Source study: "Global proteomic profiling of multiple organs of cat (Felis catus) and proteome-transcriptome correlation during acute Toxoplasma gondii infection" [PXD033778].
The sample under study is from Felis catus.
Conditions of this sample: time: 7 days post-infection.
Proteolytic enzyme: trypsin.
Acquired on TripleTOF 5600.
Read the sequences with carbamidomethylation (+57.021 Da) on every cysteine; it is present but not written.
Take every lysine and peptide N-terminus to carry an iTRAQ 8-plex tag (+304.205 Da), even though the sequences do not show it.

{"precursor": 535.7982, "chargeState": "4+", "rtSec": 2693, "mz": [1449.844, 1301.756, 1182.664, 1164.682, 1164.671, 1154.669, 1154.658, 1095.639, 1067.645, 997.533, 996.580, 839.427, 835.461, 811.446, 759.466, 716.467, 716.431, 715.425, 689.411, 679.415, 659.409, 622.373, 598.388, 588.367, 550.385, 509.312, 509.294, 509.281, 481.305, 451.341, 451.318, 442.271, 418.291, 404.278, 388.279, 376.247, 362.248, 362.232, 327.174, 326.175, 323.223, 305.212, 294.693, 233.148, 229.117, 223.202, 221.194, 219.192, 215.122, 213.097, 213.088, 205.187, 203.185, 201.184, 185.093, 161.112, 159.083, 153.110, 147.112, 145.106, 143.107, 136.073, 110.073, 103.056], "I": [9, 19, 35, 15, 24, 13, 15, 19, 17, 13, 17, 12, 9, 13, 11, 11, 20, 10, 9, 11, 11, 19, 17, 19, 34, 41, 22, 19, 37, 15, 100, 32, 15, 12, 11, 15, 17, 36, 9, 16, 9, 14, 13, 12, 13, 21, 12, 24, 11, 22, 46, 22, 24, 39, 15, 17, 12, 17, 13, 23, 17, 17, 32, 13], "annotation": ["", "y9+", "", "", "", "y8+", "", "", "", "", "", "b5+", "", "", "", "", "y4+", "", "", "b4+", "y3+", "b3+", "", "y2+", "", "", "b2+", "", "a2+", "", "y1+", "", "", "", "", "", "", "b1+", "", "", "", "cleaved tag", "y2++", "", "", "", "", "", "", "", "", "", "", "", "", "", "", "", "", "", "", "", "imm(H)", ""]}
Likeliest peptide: GFLGCFPDIIGAHK
Certainty: 99%
Monoisotopic mass: 2139.1760 Da | Error: -5.8 ppm | Share of listed intensity explained: 30% | Backbone bonds with an ion: 10 of 13 | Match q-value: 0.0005 | Source protein: Sorting nexin (SNX9, A0ABI7XMS9) | Location: 544-557 | Organism: Felis catus | Measured neutral mass: 2139.164 Da | Order not fixed by the main ion series: P7-I10